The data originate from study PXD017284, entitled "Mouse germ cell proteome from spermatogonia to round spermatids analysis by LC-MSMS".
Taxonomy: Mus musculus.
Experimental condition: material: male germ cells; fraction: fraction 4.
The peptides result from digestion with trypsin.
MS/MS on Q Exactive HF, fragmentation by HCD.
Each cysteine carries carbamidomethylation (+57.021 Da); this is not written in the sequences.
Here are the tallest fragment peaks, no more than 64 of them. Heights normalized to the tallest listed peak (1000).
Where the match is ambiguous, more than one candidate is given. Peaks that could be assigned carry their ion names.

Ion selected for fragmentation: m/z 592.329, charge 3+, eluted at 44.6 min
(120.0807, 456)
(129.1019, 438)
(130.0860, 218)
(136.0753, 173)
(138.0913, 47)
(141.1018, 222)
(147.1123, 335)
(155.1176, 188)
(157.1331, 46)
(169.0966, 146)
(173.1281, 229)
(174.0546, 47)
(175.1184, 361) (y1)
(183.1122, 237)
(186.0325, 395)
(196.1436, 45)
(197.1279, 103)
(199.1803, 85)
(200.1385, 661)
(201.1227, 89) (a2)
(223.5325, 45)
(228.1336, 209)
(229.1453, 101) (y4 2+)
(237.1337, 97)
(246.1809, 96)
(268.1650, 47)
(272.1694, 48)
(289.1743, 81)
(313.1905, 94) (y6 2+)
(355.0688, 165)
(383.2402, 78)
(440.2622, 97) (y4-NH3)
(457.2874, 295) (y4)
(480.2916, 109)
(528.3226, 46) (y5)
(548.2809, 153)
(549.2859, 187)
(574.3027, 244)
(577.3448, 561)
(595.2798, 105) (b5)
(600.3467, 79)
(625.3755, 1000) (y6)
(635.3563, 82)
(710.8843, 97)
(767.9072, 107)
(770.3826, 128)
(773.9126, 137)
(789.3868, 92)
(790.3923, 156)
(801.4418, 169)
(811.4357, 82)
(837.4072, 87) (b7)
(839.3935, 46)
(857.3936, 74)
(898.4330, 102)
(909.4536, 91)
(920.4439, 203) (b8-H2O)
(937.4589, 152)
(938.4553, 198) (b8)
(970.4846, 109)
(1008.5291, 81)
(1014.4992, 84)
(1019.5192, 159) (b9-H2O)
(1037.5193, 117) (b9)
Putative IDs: {"LDQTHLETVIPAPGKR": 0.99}
Calculated mass: 1773.9737 Da | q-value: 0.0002 | From protein: DNA/RNA-binding protein KIN17 (Kin, Q8K339) | Position in protein: 325-340 | Species: Mus musculus | Measured neutral mass: 1773.965 Da | Residues the ladder does not order: L1-H5, L6-E7, P13-K15